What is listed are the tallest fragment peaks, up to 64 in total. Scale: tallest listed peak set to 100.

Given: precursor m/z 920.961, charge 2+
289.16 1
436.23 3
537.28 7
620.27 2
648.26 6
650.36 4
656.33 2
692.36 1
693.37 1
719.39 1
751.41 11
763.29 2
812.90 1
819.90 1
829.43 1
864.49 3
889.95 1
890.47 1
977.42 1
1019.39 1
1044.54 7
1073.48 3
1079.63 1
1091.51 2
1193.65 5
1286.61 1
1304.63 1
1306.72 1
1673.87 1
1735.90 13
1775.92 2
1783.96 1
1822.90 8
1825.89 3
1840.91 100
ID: NASDM[Oxidation]IDK[hydroxyisobutyryl]LTLTFNR
Estimated confidence: good, 90%
Close rivals: none
Formula: C78H129N21O28S; Monoisotopic mass: 1839.9037 Da; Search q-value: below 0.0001; Species: Mus musculus
Explained peaks:
289.16 1 y2
436.23 3 y3
537.28 7 y4
620.27 2 a6
648.26 6 b6
650.36 4 y5
656.33 2 ?
692.36 1 ?
693.37 1 ?
719.39 1 ?
751.41 11 y6
763.29 2 b7
812.90 1 ?
819.90 1 y13-NH3++
829.43 1 ?
864.49 3 y7
889.95 1 ?
890.47 1 ?
977.42 1 b8
1019.39 1 ?
1044.54 7 ?
1073.48 3 b9-NH3
1079.63 1 ?
1091.51 2 ?
1193.65 5 y9
1286.61 1 b11-H2O
1304.63 1 b11
1306.72 1 y10
1673.87 1 ?
1735.90 13 ?
1775.92 2 ?
1783.96 1 ?
1822.90 8 ?
1825.89 3 ?
1840.91 100 precursor

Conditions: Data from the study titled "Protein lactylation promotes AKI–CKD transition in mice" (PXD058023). The sample originates from Mus musculus. Sample details: material: kidney. The proteins underwent trypsin digestion. Which instrument? timsTOF Pro. Fragment peaks have been charge-reduced to 1+ wherever their charge could be determined.